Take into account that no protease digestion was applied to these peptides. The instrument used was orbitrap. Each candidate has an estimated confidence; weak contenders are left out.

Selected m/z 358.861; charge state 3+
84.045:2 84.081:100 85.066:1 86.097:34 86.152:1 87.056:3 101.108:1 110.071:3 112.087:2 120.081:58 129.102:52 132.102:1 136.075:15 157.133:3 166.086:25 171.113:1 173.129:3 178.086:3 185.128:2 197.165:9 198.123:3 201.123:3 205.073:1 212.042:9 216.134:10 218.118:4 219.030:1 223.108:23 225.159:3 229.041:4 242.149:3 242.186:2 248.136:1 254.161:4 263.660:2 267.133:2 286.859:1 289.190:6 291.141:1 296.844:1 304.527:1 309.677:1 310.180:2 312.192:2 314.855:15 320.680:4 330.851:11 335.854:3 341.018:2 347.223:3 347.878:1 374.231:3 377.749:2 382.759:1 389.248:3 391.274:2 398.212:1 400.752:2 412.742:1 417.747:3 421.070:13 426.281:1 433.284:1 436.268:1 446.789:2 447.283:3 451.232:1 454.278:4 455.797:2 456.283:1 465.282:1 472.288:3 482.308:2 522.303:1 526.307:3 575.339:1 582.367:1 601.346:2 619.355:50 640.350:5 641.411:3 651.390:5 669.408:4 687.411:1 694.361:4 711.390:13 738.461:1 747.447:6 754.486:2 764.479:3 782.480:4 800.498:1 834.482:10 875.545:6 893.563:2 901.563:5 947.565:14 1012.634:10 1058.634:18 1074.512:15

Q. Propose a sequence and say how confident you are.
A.
* SYLANHTRI, 0.99

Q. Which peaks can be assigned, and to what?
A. 86.097 (immonium L/I); 87.056 (immonium N); 110.071 (immonium H); 112.087 (immonium R-17); 132.102 (y1); 136.075 (immonium Y); 223.108 (a2); 263.660 (y4^2); 320.680 (y5^2); 389.248 (y3); 412.742 (y7^2); 526.307 (y4); 640.350 (y5); 694.361 (y6-17); 711.390 (y6)
Another precursor seems to contribute: KLSKPRVTF/3 at m/z 359.23, with 166.086 (y1); 242.186 (b2); 267.133 (y2); 522.303 (y4); 619.355 (y5); 747.447 (y6); 834.482 (y7); 947.565 (y8)